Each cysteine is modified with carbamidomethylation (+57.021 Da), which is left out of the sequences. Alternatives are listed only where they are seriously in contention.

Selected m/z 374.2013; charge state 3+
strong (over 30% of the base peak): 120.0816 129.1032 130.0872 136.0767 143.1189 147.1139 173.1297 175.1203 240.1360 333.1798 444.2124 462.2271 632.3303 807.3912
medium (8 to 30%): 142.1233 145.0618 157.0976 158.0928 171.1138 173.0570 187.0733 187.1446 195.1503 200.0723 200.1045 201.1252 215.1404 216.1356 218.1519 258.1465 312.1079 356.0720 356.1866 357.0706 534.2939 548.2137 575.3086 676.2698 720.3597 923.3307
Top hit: LTVSGEGDSKK
Estimated confidence: 0.99
Close rivals: nothing close
Modifications: none
Chemical formula: C46H81N13O19
Bond coverage: 5 of 10
Source protein: Endoplasmic reticulum transmembrane protein (101735495, A0A8R2ANS9)
Location: 212-222
Species: Bombyx mori
Observed mass: 1119.582 Da
Peak assignments: y1 at 147.1139 | y5 at 534.2939 | y7 at 720.3597 | y8 at 807.3912 | b2 at 215.1404 | y1-H2O at 129.1032 | y1-NH3 at 130.0872 | a2 at 187.1446

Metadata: The sample derives from Bombyx mori. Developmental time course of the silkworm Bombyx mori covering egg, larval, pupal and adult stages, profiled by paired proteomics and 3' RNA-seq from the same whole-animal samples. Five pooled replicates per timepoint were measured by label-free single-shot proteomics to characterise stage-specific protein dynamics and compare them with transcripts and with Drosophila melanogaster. Sample conditions: material: whole animal; time: egg, freshly laid (white); stage: egg. Peptides were generated by digestion with trypsin. The instrument was Orbitrap Exploris 480, and the fragmentation method was HCD.